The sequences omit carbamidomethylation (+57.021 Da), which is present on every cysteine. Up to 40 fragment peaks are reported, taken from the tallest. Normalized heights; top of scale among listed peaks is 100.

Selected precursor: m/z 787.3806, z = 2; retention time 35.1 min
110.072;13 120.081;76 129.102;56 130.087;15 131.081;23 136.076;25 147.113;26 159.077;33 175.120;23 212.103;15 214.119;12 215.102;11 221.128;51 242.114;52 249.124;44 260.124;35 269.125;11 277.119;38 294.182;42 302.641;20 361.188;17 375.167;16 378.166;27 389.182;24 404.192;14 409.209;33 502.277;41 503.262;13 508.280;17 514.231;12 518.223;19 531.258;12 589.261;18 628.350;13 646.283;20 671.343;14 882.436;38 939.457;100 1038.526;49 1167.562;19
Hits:
* SATFEVGPNYVDFK - confident, 99%
Monoisotopic mass: 1572.7460 Da; Backbone bonds with an ion: 11 of 13; Protein's organism: Echinococcus multilocularis; Measured neutral mass: 1572.747 Da
Assignments:
110.072;13 [?] 120.081;76 [immonium F] 129.102;56 [y1-H2O] 130.087;15 [y1-NH3] 131.081;23 [a2] 136.076;25 [immonium Y] 147.113;26 [y1] 159.077;33 [b2] 175.120;23 [?] 212.103;15 [internal-PN] 214.119;12 [?] 215.102;11 [internal-VD] 221.128;51 [internal-TF-CO] 242.114;52 [b3-H2O] 249.124;44 [internal-TF] 260.124;35 [b3] 269.125;11 [internal-GPN] 277.119;38 [internal-FE] 294.182;42 [y2] 302.641;20 [?] 361.188;17 [?] 375.167;16 [internal-PNY] 378.166;27 [internal-TFE] 389.182;24 [b4-H2O] 404.192;14 [?] 409.209;33 [y3] 502.277;41 [?] 503.262;13 [?] 508.280;17 [y4] 514.231;12 [?] 518.223;19 [b5-H2O] 531.258;12 [?] 589.261;18 [internal-PNYVD] 628.350;13 [?] 646.283;20 [?] 671.343;14 [y5] 882.436;38 [y7] 939.457;100 [y8] 1038.526;49 [y9] 1167.562;19 [y10]

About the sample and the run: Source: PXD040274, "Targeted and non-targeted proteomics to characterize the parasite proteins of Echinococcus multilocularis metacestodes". organism=Echinococcus multilocularis. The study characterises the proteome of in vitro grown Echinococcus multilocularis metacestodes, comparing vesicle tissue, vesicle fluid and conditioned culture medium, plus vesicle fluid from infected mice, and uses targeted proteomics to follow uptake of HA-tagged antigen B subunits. Sample details: material: metacestode vesicle tissue; method: nanoLC C18, Q Exactive, data-dependent label-free. Digest: trypsin. Fragmentation mode: HCD.